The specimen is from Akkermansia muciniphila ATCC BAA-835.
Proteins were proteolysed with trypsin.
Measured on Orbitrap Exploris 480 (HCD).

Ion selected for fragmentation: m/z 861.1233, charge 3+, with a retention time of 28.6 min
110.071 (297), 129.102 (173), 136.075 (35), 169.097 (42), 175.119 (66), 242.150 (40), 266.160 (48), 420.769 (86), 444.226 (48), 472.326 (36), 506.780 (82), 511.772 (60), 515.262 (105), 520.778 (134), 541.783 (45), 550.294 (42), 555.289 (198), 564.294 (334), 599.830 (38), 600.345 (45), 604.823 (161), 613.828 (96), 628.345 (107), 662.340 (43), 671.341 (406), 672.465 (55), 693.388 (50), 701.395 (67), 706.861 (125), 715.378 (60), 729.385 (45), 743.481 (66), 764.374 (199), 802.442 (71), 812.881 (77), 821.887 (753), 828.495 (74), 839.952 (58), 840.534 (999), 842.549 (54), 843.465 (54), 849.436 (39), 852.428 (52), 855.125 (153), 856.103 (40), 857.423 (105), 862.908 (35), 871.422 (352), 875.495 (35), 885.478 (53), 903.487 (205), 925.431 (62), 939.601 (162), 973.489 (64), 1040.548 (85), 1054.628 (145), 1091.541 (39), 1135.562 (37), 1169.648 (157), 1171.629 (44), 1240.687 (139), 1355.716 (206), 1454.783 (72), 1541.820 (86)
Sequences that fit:
1. SRTGVSITTHSVDADDVPATVALIR (prob. 99%)
Mods: none | Molecular formula: C109H185N33O39 | Calculated mass: 2580.3507 Da | Error: -1.0 ppm | Matched intensity: 78% | Source protein: Saccharopine dehydrogenase (Amuc_0148, B2ULU8) | Position in protein: 49-73 | Order not shown by the fragments: S1-I7, A19-V21, A22-I24
Fragment annotation:
imm(H) 110.071
PA internal 169.097
y1 175.119
y8 2+ 420.769
y4 472.326
b10-H2O 2+ 511.772
b10 2+ 520.778
b11-H2O 2+ 555.289
b11 2+ 564.294
b12-H2O 2+ 604.823
b12 2+ 613.828
b13-H2O 2+ 662.340
b13 2+ 671.341
b7 701.395
b14 2+ 706.861
y7 743.481
b15 2+ 764.374
b8 802.442
b16-H2O 2+ 812.881
b16 2+ 821.887
y8 840.534
p-H2O 3+ 855.125
b17-NH3 2+ 862.908
b17 2+ 871.422
a9 875.495
b9-H2O 885.478
b9 903.487
y9 939.601
b10 1040.548
y10 1054.628
y11 1169.648
y12 1240.687
y13 1355.716
y14 1454.783
y15 1541.820